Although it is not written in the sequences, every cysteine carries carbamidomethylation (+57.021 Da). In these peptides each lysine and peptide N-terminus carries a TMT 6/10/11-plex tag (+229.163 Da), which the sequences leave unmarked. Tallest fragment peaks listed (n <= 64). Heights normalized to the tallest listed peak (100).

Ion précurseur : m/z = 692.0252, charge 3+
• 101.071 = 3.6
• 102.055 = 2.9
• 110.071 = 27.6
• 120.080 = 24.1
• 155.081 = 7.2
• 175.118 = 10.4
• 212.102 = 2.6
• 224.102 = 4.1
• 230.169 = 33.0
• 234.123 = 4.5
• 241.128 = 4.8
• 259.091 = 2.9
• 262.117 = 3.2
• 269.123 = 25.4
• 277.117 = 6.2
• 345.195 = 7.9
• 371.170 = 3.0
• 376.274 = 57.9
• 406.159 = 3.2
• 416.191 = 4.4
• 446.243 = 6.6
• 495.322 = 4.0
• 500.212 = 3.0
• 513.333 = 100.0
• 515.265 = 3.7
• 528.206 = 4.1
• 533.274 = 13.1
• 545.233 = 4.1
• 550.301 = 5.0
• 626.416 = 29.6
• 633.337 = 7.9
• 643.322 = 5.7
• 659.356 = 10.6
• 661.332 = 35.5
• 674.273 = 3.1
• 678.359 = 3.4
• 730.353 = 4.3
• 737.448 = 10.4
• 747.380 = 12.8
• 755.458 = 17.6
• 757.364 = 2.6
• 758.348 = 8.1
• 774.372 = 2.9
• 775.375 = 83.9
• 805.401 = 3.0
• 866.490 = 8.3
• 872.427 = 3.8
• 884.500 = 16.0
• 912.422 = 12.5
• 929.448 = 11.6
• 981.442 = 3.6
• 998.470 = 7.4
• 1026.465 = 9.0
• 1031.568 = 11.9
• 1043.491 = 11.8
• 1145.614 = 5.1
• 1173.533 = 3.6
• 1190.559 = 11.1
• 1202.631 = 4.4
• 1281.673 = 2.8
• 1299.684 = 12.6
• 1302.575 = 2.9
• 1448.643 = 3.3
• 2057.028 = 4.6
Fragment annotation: 376.274 is y1+ +K, 513.333 is y2+ +H, 626.416 is y3+ +L, 755.458 is y4+ +E, 884.500 is y5+ +E, 1031.568 is y6+ +F, 1145.614 is y7+ +N, 1202.631 is y8+ +G, 1299.684 is y9+ +P, 345.195 is b1+ +D, 446.243 is b2+ +T, 533.274 is b3+ +S, 661.332 is b4+ +Q, 775.375 is b5+ +N, 872.427 is b6+ +P, 929.448 is b7+ +G, 1043.491 is b8+ +N, 1190.559 is b9+ +F, 1448.643 is b11+ +EE, 495.322 is y2-H2O+, 737.448 is y4-H2O+, 866.490 is y5-H2O+, 1281.673 is y9-H2O+, 515.265 is b3-H2O+, 643.322 is b4-H2O+, 757.364 is b5-H2O+, 758.348 is b5-NH3+, 912.422 is b7-NH3+, 1026.465 is b8-NH3+, 1173.533 is b9-NH3+, 1302.575 is b10-NH3+, 633.337 is a4+, 747.380 is a5+, 155.081 is int PG, 212.102 is int NP, 234.123 is int NF-CO, 259.091 is int EE, 262.117 is int NF, 269.123 is int NPG, 277.117 is int FE, 406.159 is int FEE, 416.191 is int PGNF, 545.233 is int PGNFE, 674.273 is int PGNFEE, 101.071 is immonium Q, 102.055 is immonium E, 110.071 is immonium H, 120.080 is immonium F, 230.169 is cleaved tag
Possible peptides: {"DTSQNPGNFEELHK": 0.99}
Modifications: only the fixed ones | Elemental formula: C84[13C]8H142N22[15N]2O30 | Explained intensity: 90% | Bond coverage: 13 of 13 | Residues whose order the peaks leave open: none

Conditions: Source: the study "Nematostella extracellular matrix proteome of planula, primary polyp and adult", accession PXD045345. Taxon: Nematostella vectensis. Digestion enzyme: trypsin. The mass spectrometer was Q Exactive.